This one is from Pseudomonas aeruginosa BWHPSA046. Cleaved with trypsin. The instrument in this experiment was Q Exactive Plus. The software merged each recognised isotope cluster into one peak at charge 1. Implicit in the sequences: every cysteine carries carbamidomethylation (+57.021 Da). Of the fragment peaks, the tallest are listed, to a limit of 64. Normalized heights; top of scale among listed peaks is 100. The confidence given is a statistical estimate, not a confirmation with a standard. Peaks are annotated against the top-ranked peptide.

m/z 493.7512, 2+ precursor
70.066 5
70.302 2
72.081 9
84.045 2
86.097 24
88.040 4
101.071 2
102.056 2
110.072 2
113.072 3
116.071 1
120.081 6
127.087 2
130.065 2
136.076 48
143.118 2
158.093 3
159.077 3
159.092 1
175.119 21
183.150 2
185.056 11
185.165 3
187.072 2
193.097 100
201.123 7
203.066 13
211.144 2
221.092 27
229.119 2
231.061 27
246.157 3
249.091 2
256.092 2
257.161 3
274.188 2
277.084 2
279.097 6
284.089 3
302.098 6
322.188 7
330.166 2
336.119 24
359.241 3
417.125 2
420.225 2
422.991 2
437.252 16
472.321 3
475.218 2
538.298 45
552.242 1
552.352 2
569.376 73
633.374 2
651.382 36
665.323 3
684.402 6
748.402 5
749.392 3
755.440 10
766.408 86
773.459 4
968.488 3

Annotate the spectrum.
72.081 = imm. V, 86.097 = imm. L/I, 88.040 = imm. D, 136.076 = imm. Y, 158.093 = y1-17, 175.119 = y1, 193.097 = a2, 201.123 = internal-DL-28, 221.092 = b2, 229.119 = internal-DL, 257.161 = y2-17, 274.188 = y2, 279.097 = internal-YD, 330.166 = internal-DLT, 336.119 = b3, 420.225 = y3-17, 437.252 = y3, 538.298 = y4, 633.374 = y5-18, 651.382 = y5, 748.402 = y6-18, 766.408 = y6

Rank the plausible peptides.
GYDLTYVR (0.99)

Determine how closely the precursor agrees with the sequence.
By calculation the m/z is 493.7507, which means an error of +1.0 ppm.

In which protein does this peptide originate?
Cysteine--tRNA ligase (cysS, Q9I2U7), residues 58 to 65.

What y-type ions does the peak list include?
y1, y2, y3, y4, y5 and y6.